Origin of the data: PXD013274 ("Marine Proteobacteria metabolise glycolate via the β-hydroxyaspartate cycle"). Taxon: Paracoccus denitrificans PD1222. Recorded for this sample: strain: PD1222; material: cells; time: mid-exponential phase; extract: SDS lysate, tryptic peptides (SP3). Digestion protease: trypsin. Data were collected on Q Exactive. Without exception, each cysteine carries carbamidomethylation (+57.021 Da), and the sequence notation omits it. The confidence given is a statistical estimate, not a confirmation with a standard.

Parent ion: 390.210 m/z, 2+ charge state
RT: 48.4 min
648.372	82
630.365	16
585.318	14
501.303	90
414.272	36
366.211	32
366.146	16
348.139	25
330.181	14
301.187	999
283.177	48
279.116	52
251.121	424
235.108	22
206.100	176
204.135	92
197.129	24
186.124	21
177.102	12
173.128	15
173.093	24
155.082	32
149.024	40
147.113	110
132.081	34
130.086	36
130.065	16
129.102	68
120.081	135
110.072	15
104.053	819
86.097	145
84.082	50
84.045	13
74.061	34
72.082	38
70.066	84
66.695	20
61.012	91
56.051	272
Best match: MFSIPGK
Estimated confidence: 0.99
PTMs: none
Formula: C36H58N8O9S
Monoisotopic mass: 778.4047 Da
Share of listed intensity explained: 79%
Protein match: Iron-sulfur cluster assembly accessory protein (Pden_4304, A1BA24)
Residues: 1-7
Organism: Paracoccus denitrificans
Precursor neutral mass: 778.405 Da
Order not shown by the fragments: none
Peak identities: 70.066 immonium P, 84.082 immonium K-NH3, 86.097 immonium L/I, 104.053 immonium M, 120.081 immonium F, 129.102 y1-H2O, 130.086 y1-NH3, 147.113 y1, 155.082 int. PG, 186.124 y2-H2O, 204.135 y2, 235.108 int. FS, 251.121 a2, 279.116 b2, 283.177 y3-H2O, 301.187 y3, 348.139 b3-H2O, 366.146 b3, 414.272 y4, 501.303 y5, 630.365 y6-H2O, 648.372 y6